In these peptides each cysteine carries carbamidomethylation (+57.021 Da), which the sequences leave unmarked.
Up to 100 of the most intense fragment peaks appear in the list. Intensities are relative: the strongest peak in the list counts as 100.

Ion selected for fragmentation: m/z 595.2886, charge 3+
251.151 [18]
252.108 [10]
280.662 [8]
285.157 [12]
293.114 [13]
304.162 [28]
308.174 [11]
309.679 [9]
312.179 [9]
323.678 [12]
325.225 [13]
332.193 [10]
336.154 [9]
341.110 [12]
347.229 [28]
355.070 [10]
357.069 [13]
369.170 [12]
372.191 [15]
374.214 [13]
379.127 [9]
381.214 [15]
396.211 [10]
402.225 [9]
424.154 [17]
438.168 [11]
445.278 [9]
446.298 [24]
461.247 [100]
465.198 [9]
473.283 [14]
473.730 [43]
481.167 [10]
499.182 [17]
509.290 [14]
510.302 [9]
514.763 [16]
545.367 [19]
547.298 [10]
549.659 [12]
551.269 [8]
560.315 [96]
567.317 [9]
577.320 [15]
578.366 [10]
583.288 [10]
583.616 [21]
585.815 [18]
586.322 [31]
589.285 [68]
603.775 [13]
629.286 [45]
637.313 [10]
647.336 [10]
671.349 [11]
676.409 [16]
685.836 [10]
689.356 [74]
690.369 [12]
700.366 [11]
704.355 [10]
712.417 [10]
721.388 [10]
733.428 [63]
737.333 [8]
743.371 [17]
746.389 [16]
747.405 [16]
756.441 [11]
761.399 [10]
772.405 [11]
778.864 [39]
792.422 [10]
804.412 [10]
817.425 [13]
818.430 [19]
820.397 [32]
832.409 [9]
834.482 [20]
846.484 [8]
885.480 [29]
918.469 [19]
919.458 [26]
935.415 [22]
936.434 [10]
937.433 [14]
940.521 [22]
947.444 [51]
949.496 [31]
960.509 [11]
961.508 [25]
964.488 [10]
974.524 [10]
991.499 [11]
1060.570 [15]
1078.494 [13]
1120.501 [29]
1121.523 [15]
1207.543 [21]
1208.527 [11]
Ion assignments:
mz,ion
461.247,y4
560.315,y5
689.356,y6
589.285,parent-H2O 3+
947.444,b8-NH3
629.286,y11 2+
473.730,b8-H2O 2+
778.864,y13 2+
820.397,y7
1120.501,y10
935.415,y8
251.151,internal LH
509.290,b4-H2O
1078.494,b9-NH3
603.775,b10-H2O 2+
374.214,y3
323.678,b5-H2O 2+
671.349,y6-H2O
685.836,y12 2+
704.355,b6-NH3
721.388,b6
647.336,b5-NH3
832.409,b7-NH3
280.662,y5 2+
Ranking:
1. QVWLHGQDMEVSQAR [99%]
Mass error: -1.8 ppm
Share of listed intensity explained: 40%
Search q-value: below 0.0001
Organism: Myxococcus xanthus
Order not fixed by the main ion series: Q1-V2, Q13-R15
Likely also present: AAQTAWDLGQK (2+, m/z 594.81): y3 332.193, b4 372.191, y4 445.278, y7 817.425, y8 918.469

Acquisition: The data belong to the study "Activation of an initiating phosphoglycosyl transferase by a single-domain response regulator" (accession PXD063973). Sampled organism(s): Myxococcus xanthus DK 1622. Experimental condition: strain: DK1622 background; material: cells. Digest: trypsin. Fragmentation by HCD; spectra measured on Orbitrap Exploris 480.